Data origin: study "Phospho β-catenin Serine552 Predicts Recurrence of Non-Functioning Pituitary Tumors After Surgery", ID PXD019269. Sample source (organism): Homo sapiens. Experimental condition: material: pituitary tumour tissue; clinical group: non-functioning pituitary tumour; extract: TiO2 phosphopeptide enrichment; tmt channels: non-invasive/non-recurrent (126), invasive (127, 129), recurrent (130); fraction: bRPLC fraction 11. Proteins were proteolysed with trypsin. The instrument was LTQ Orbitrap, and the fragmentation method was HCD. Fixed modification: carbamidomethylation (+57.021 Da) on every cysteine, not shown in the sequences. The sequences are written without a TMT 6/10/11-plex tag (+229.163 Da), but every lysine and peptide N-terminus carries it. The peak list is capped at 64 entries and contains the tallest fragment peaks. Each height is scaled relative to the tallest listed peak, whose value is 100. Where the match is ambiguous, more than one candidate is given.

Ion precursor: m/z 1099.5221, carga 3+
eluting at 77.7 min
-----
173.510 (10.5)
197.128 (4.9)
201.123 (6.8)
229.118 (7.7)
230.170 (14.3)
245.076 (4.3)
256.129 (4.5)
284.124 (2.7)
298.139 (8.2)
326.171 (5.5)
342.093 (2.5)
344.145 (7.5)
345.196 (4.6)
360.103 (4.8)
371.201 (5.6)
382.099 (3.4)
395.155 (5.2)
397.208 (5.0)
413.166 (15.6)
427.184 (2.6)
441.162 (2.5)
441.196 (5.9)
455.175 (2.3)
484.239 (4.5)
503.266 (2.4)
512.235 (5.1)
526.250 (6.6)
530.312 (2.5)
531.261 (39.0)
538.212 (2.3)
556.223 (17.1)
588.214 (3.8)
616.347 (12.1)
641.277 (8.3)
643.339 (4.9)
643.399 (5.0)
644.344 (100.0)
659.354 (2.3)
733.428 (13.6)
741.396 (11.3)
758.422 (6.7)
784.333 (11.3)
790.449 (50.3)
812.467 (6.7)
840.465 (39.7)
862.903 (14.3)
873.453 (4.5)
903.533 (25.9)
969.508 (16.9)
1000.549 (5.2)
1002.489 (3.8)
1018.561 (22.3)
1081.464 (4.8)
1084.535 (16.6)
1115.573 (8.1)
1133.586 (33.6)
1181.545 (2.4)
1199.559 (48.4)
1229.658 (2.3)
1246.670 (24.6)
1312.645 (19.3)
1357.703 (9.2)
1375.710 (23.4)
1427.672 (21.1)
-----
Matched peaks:
197.128  internal-PV
201.123  internal-VE-CO
229.118  internal-VE
230.170  tag ion
245.076  internal-ED
326.171  internal-PVE
342.093  internal-EDD-H2O
344.145  internal-VED
345.196  b1
360.103  internal-EDD
382.099  internal-S(ph)DV
397.208  internal-GELP
441.196  internal-PVED
503.266  a3
530.312  internal-GKD
531.261  b3
556.223  internal-PVEDD
616.347  a4
643.399  internal-DLGK
644.344  b4
659.354  internal-GKDE
733.428  y4
741.396  b5
790.449  y5
812.467  a6
840.465  b6
903.533  y6
969.508  b7
1000.549  y7-H2O
1018.561  y7
1084.535  b8
1115.573  y8-H2O
1133.586  y8
1181.545  b9-H2O
1199.559  b9
1246.670  y9
1312.645  b10
1357.703  y10-H2O
1375.710  y10
1427.672  b11
Proposed peptide: DGELPVEDDIDLS(ph)DVELDDLGKDEL, very high, 99%
Formula: C132[13C]8H225N28[15N]2O58P; Theoretical neutral mass: 3295.5526 Da; Share of listed intensity explained: 82%; Cleavages seen: 17 of 24; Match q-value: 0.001; From protein: Protein disulfide-isomerase A6 (PDIA6, Q15084); Species: Homo sapiens; Precursor neutral mass: 3295.544 Da; Order not fixed by the main ion series: G2-E3, L12-V15, K22-L25